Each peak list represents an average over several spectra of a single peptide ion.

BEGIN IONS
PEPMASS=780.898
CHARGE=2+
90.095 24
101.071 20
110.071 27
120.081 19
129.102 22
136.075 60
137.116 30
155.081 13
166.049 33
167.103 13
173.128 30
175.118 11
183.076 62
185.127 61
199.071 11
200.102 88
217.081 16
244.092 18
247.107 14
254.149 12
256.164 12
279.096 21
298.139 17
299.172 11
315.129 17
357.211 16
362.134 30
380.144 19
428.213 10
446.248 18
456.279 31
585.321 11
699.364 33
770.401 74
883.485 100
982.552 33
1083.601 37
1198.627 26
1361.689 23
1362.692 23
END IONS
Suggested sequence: AQYDTVLANEVTAR(+10) (99%)
Mods: a heavy SILAC label on R14 | Monoisotopic mass: 1559.7819 Da | Intensity explained: 76% | Taxon: Escherichia coli
Identified fragments:
185.127: y1
256.164: y2
357.211: y3
456.279: y4
585.321: y5
699.364: y6
770.401: y7
883.485: y8
982.552: y9
1083.601: y10
1198.627: y11
1361.689: y12
200.102: b2
183.076: b2-NH3
199.071: int DT-H2O
217.081: int DT
244.092: int NE
279.096: int YD
299.172: int LAN
315.129: int ANE
362.134: int YDT-H2O
380.144: int YDT
428.213: int LANE
101.071: immonium Q
136.075: immonium Y
1362.692: y12 isotope

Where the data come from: Taxonomy: Escherichia coli. MS/MS fragmentation: HCD.